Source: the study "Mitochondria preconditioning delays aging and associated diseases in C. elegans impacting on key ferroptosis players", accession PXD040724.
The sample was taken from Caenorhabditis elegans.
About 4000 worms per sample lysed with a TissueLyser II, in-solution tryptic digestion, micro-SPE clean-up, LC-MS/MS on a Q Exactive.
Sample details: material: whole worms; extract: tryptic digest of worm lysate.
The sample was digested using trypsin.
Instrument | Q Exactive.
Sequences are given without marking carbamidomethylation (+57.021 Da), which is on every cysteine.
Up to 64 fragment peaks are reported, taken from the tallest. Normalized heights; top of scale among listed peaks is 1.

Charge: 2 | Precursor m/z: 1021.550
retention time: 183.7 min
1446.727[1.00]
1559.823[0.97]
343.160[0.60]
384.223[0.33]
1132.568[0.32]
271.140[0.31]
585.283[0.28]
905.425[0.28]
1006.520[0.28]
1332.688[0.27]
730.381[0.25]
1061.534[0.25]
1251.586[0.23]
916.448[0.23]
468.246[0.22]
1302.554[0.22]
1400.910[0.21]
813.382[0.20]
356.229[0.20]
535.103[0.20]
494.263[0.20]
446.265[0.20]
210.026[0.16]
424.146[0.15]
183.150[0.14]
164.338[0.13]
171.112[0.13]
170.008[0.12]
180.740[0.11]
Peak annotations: 446.27 is y(4), 1061.53 is y(9), 1132.57 is y(10), 1332.69 is y(12), 1446.73 is y(13), 1559.82 is y(14), 271.14 is b(3), 384.22 is b(4), 356.23 is a(4)
First choice: GVNIVLNSLANEMLQASLR - 90%
Formula: C87H152N26O28S
Calculated monoisotopic mass: 2041.0990 Da
Bonds covered: 8 of 18
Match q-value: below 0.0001
Organism: Caenorhabditis elegans
Measured neutral mass: 2041.085 Da